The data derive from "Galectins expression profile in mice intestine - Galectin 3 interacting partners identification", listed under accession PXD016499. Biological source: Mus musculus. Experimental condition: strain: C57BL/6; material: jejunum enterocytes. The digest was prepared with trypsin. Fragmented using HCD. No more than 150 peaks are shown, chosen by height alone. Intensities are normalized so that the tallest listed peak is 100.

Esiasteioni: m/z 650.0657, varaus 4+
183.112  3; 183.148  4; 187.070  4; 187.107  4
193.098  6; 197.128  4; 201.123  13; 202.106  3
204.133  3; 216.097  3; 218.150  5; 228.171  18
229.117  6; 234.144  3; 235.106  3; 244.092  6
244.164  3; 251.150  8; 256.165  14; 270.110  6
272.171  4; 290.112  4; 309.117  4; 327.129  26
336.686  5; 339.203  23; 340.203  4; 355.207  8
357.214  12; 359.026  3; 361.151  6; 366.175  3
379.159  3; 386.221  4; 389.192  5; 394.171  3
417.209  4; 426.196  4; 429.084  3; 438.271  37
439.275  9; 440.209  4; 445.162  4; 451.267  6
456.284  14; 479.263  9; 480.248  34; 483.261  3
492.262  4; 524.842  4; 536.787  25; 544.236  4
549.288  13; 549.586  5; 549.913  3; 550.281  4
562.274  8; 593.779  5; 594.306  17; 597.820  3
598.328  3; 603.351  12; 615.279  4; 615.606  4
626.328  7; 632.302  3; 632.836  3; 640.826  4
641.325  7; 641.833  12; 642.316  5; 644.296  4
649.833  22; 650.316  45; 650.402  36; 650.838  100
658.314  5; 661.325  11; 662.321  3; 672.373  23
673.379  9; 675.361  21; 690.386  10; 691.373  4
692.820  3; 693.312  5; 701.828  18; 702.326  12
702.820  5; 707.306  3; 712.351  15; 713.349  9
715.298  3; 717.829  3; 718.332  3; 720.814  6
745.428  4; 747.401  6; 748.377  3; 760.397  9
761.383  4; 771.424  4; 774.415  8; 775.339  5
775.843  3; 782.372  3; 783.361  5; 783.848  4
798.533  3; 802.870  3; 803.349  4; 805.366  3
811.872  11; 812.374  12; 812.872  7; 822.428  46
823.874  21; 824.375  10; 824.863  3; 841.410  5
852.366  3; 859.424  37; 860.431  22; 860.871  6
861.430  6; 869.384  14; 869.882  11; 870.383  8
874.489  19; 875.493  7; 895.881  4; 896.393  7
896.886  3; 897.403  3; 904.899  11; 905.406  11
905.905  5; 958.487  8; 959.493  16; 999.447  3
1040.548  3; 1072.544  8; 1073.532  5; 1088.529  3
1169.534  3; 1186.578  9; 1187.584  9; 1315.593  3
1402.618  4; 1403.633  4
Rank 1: [Carbamidomethyl]-VVTVFSVADGYSENNVFYGHHAK (75%)
Measured neutral mass: 2596.234 Da
Annotated peaks:
218.150	y2
355.207	y3
492.262	y4
549.288	y5
712.351	y6
859.424	y7
958.487	y8
1072.544	y9
1186.578	y10
658.314	y11^2
701.828	y12^2
783.361	y13^2
811.872	y14^2
869.384	y15^2
904.899	y16^2
256.165	b2
357.214	b3
456.284	b4
603.351	b5
690.386	b6
201.123	y2-17
1169.534	y10-17
692.820	y12-18^2
693.312	y12-17^2
802.870	y14-18^2
803.349	y14-17^2
860.871	y15-17^2
896.393	y16-17^2
339.203	b3-18
438.271	b4-18
672.373	b6-18
228.171	a2
187.070	internal AD
187.107	internal SV
216.097	internal EN-28
235.106	internal FS
244.092	internal EN
340.203	b3-18 13C
439.275	b4-18 13C
673.379	b6-18 13C
702.326	y12^2 13C
713.349	y6 13C
812.374	y14^2 13C
812.872	y14^2 13C2
860.431	y7 13C
861.430	y7 13C2
869.882	y15^2 13C
870.383	y15^2 13C2
905.406	y16^2 13C
905.905	y16^2 13C2
1187.584	y10 13C